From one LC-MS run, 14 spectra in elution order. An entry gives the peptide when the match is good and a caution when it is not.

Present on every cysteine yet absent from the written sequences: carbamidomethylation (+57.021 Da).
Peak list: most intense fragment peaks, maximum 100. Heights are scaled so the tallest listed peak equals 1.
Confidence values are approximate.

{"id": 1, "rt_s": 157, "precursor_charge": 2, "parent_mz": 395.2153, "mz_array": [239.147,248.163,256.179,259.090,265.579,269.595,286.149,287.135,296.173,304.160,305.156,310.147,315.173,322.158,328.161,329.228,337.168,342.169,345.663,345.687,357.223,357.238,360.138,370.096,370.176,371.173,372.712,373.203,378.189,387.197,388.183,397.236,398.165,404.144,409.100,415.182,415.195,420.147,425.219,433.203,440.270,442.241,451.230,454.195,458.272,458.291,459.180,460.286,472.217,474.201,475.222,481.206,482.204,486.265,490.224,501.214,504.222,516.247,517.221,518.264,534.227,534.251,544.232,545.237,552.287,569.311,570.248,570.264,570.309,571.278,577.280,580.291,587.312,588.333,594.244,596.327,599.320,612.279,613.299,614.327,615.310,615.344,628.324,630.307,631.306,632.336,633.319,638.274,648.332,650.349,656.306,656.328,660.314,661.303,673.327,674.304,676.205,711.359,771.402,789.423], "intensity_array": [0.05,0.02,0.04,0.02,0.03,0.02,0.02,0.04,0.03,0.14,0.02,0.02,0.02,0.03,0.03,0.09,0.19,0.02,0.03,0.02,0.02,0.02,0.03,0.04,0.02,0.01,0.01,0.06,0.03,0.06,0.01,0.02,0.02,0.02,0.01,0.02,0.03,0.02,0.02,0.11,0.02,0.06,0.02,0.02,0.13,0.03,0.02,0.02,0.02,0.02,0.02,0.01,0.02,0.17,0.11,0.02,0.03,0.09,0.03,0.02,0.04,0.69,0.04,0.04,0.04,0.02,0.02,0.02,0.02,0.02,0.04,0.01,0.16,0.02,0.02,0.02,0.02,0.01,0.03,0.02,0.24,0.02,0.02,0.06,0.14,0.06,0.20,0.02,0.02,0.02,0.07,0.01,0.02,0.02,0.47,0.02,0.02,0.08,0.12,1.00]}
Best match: not identified

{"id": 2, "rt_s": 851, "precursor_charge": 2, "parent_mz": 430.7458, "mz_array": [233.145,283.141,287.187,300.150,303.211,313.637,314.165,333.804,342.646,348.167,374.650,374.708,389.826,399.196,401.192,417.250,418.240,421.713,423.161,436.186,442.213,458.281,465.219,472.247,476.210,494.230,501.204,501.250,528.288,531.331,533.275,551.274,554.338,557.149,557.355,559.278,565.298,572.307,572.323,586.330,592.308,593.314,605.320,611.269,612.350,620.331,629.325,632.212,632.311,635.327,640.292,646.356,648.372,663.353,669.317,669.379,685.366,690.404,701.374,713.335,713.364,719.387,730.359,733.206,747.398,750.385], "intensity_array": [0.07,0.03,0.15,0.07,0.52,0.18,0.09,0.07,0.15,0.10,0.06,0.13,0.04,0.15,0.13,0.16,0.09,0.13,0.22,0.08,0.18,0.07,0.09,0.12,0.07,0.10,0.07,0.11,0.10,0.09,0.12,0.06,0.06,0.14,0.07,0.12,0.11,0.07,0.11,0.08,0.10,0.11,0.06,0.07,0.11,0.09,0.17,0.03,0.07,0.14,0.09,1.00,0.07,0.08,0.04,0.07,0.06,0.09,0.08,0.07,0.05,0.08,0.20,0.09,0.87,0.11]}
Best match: LTSGQVQK
Confidence: 0.35
Could also be: none
What each peak is:
b6+ 586.330
y6-NH3+ 629.325
y6+ 646.356
y7-NH3+ 730.359
y7+ 747.398

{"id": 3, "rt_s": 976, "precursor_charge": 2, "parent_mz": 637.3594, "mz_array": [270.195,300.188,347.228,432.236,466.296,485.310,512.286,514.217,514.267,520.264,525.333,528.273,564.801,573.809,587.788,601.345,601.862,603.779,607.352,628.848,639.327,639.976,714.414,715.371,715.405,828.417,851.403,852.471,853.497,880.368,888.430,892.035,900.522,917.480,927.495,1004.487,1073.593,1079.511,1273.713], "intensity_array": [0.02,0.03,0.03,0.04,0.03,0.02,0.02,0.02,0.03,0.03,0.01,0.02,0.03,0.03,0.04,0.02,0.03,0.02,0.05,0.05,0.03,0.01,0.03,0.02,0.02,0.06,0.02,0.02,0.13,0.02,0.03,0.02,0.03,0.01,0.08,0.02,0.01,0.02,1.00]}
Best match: none found

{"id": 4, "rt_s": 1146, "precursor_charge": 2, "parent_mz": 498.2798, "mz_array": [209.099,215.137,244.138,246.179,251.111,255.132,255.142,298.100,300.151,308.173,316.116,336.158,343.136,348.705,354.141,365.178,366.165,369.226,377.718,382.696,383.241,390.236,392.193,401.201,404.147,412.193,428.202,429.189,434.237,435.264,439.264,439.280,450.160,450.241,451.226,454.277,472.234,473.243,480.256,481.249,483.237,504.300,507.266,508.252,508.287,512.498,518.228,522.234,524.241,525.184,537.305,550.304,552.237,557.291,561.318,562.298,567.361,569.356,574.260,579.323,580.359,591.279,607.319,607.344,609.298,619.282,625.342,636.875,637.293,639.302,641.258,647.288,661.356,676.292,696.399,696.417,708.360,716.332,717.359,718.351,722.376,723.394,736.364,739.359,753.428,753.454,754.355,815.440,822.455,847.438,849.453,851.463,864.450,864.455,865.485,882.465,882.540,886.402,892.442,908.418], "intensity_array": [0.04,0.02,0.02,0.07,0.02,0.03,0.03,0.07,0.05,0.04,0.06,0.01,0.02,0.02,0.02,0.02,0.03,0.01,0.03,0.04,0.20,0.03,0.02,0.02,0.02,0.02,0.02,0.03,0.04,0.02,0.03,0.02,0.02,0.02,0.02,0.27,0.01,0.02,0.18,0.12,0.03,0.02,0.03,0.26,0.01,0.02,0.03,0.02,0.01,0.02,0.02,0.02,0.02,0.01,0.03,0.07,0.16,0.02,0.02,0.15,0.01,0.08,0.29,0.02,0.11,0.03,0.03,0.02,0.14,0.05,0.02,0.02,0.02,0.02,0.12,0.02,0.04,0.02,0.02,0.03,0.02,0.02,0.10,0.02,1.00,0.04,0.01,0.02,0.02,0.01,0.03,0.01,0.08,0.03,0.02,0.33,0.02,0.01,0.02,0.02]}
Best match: unidentified

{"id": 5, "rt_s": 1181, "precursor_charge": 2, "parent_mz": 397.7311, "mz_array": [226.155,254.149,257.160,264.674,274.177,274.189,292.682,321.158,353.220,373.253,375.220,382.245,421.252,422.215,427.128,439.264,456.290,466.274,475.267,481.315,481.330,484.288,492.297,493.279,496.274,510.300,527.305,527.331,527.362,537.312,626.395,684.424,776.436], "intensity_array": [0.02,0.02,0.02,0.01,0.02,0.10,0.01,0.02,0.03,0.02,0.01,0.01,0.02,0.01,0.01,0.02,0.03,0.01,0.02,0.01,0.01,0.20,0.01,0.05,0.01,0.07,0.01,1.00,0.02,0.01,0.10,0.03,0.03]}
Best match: unidentified

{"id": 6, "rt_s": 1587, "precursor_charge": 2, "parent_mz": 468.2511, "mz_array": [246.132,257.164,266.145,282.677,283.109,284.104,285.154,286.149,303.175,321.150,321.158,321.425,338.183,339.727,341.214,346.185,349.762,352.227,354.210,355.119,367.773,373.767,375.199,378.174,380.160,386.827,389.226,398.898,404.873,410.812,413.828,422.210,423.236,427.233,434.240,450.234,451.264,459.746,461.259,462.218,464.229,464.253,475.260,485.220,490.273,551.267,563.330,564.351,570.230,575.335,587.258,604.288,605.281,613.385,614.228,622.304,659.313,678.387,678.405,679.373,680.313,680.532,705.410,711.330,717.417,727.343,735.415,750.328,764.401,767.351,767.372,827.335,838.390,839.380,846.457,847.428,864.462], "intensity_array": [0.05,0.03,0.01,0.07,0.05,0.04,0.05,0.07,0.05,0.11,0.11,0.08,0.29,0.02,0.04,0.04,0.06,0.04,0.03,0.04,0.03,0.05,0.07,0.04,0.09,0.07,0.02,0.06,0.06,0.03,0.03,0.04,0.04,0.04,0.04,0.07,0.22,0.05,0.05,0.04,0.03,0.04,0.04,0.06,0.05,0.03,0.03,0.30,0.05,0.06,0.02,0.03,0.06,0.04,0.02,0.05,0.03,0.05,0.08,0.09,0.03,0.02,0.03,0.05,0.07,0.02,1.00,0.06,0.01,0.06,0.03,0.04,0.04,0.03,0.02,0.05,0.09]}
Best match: unidentified

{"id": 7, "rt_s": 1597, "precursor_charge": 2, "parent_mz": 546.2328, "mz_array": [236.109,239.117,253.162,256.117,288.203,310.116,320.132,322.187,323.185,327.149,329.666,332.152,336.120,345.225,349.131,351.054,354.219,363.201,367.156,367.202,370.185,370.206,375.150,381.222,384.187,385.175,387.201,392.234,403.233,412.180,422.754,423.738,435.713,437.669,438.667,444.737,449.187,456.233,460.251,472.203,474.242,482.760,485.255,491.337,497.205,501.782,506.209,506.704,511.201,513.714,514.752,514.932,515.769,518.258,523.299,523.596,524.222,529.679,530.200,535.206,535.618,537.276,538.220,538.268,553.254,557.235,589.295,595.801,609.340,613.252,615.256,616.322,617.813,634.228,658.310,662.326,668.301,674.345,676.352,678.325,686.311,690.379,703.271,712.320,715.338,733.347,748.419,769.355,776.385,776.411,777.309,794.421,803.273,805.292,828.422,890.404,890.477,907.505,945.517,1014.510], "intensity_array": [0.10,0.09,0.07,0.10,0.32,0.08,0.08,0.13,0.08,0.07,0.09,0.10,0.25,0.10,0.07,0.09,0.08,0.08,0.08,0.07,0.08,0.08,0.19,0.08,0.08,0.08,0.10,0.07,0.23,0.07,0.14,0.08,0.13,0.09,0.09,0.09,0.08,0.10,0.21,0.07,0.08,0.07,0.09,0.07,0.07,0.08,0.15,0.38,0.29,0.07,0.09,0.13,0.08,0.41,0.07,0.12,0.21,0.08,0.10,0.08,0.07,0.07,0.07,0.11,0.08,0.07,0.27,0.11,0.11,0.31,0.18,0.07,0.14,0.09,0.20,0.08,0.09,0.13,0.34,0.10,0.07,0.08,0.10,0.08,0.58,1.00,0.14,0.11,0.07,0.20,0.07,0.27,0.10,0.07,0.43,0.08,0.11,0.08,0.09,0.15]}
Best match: unidentified

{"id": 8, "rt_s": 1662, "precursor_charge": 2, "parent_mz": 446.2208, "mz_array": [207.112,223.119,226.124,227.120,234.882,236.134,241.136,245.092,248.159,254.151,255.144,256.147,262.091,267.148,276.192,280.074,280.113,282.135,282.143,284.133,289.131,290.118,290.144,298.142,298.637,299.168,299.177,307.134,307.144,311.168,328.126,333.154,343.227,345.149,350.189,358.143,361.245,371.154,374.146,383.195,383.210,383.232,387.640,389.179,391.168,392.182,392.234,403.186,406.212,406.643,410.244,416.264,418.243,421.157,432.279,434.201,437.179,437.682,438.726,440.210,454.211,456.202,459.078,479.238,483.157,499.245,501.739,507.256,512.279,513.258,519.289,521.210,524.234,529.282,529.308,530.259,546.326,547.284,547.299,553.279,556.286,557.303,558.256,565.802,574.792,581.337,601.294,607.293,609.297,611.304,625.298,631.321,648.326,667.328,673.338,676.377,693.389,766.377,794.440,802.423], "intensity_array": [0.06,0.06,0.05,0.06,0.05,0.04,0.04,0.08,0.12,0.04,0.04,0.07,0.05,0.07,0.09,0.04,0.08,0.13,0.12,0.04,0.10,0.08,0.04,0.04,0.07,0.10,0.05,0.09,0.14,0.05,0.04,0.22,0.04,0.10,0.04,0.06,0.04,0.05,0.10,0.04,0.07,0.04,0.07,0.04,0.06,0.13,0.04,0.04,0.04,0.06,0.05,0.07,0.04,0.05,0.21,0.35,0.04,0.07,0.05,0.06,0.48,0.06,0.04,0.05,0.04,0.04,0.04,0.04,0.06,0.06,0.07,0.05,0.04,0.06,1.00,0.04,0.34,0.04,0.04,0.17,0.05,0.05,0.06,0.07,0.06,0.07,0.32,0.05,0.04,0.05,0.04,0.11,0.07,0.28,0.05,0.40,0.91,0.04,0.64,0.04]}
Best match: unassigned

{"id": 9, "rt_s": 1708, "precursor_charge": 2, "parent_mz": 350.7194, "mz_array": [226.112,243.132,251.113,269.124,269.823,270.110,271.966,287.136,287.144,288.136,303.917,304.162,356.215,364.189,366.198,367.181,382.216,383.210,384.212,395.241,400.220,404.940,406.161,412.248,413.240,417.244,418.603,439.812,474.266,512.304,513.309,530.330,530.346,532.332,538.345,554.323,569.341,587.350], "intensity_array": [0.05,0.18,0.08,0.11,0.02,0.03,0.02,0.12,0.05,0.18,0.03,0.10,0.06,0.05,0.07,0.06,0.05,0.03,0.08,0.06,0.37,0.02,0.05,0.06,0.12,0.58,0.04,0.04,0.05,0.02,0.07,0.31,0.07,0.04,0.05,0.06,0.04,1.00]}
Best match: not identified

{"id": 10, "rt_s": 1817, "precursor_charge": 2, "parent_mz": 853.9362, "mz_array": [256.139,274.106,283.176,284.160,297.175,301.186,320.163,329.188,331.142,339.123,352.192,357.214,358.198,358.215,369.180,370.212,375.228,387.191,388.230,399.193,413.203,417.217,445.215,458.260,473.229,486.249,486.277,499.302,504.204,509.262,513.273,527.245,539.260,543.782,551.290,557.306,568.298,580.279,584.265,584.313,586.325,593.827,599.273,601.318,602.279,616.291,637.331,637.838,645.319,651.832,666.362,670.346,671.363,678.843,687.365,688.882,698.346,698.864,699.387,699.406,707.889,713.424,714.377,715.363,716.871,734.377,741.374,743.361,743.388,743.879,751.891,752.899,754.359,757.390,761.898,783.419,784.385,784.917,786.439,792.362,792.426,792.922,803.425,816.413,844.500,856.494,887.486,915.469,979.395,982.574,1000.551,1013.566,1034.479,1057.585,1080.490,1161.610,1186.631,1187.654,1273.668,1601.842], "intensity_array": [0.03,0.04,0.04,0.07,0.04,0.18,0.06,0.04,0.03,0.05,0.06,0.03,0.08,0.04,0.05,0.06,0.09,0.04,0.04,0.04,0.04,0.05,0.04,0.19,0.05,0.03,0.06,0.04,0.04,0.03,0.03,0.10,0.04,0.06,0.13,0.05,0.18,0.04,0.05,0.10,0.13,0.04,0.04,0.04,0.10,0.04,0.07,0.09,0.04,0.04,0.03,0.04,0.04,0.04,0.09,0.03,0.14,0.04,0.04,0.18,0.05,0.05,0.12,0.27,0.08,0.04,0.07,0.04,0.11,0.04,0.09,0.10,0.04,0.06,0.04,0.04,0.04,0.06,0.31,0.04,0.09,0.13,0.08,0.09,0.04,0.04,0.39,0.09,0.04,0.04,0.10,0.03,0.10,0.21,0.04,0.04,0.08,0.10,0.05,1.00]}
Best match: no confident match

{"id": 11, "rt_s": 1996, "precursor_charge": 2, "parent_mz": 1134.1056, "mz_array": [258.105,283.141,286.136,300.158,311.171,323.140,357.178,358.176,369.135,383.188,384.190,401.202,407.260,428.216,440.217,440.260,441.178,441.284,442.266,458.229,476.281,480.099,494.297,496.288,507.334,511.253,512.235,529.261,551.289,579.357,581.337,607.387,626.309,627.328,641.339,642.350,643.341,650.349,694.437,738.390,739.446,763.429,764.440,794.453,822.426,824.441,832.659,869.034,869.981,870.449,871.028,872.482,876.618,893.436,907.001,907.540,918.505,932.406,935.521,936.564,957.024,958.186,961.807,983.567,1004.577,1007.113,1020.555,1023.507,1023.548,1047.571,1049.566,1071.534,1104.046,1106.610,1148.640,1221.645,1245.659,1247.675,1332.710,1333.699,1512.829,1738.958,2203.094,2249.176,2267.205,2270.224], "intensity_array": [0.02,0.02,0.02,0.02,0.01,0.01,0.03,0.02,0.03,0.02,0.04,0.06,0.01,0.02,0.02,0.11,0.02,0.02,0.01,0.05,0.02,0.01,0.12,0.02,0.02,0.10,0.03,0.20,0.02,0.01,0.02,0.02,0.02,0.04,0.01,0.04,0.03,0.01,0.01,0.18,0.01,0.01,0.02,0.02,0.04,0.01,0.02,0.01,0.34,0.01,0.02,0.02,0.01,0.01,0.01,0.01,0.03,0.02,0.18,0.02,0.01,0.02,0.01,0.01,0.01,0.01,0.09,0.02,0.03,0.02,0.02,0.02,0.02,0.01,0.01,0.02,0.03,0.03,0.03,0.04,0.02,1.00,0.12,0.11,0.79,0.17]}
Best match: no peptide assigned

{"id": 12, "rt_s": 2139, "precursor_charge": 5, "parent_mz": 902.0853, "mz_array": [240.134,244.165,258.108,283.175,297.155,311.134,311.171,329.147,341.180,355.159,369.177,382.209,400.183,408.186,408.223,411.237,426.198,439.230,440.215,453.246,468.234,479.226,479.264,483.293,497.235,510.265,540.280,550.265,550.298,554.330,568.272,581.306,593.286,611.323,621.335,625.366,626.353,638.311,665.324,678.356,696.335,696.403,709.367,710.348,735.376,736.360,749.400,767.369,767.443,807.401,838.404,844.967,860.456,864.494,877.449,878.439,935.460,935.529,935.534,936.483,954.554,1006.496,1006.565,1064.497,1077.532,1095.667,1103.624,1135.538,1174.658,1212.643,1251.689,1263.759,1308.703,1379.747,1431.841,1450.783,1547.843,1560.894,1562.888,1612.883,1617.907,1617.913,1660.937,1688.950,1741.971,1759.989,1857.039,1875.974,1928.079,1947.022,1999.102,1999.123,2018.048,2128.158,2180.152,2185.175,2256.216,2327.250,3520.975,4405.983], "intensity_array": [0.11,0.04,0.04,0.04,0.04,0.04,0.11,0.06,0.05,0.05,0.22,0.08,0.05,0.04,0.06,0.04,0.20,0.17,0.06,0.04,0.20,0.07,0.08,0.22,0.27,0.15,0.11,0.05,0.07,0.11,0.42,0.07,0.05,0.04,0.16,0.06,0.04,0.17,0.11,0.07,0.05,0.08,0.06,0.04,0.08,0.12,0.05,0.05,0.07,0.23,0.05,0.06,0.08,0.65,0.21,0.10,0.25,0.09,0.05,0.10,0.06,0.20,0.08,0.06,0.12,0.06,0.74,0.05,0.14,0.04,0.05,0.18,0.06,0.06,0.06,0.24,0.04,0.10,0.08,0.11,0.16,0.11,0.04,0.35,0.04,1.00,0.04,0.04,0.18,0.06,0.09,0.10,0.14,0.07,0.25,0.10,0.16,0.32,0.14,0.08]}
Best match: unknown

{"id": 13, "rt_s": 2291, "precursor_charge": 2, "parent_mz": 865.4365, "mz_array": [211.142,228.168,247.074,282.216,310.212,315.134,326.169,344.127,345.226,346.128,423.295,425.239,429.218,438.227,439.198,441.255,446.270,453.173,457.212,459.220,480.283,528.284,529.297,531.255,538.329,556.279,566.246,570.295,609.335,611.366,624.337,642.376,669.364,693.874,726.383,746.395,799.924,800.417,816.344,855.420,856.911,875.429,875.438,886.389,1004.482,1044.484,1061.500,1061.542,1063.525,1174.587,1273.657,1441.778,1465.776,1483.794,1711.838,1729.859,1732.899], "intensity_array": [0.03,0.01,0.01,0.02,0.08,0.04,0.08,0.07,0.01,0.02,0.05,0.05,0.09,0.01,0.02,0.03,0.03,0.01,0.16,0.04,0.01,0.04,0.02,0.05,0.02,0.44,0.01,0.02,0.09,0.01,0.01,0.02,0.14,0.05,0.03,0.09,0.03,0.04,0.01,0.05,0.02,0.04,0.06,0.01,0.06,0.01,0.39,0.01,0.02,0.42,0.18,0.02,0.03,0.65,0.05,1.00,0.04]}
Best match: no reliable match

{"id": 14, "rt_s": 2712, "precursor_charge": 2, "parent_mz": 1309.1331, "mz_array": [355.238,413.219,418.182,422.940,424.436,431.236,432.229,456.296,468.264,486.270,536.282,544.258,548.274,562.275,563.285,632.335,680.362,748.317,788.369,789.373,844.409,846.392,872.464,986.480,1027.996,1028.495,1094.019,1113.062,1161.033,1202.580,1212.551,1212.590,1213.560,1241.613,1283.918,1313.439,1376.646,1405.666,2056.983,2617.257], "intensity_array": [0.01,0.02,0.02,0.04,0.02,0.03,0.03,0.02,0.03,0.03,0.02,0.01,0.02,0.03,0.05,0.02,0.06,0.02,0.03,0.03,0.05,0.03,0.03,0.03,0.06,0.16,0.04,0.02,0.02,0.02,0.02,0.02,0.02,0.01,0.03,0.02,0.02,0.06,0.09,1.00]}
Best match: unknown
A peptide near this m/z would explain some peaks: LVSMMPEGPWLYPEDQTADLPAR (2+, m/z 1308.63): b4+ 431.236, y4+ 456.296, b5+ 562.275, b7+ 788.369, y11+ 1212.590, b11+ 1241.613

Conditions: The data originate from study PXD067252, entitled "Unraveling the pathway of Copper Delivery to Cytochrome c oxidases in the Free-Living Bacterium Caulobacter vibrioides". This one is from Caulobacter vibrioides NA1000. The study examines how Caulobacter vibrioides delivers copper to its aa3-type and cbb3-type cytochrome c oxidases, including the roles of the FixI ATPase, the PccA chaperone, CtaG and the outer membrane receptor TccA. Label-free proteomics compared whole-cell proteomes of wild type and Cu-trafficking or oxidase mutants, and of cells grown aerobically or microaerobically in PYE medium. Conditions of this sample: strain: NA1000; material: whole cells. Proteins were proteolysed with trypsin. Tandem mass spectra were obtained on timsTOF Pro.